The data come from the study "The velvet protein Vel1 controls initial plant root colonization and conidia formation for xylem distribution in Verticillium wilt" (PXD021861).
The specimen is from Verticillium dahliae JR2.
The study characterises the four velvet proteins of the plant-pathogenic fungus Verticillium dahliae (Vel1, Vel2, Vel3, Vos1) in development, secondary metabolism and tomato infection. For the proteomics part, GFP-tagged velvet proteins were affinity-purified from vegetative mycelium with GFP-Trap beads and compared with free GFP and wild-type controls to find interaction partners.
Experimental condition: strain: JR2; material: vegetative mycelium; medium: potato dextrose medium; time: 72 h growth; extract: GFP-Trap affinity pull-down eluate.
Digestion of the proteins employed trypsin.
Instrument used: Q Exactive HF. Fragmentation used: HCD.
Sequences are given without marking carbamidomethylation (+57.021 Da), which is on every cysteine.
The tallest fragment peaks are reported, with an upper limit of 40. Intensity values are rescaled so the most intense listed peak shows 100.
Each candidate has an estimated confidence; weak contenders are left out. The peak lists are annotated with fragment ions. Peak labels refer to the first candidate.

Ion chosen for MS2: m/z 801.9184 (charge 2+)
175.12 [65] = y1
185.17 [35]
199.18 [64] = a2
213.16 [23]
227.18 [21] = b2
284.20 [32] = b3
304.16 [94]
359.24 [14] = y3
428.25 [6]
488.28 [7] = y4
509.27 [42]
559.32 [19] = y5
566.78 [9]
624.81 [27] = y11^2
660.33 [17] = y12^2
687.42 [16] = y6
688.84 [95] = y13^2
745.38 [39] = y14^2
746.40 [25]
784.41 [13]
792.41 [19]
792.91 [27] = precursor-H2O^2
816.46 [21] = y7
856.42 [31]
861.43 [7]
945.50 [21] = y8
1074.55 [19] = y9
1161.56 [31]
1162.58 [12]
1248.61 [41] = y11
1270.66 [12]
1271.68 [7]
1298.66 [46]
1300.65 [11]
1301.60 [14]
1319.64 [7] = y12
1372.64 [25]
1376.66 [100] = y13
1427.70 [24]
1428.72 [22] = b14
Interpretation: IIGASSEEEKAELAR (prob. 99%)
Chemical formula: C67H115N19O26
Calculated mass: 1601.8261 Da
Precursor error: -2.4 ppm
Explained intensity: 58%
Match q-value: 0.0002
Residues the ladder does not order: L13-A14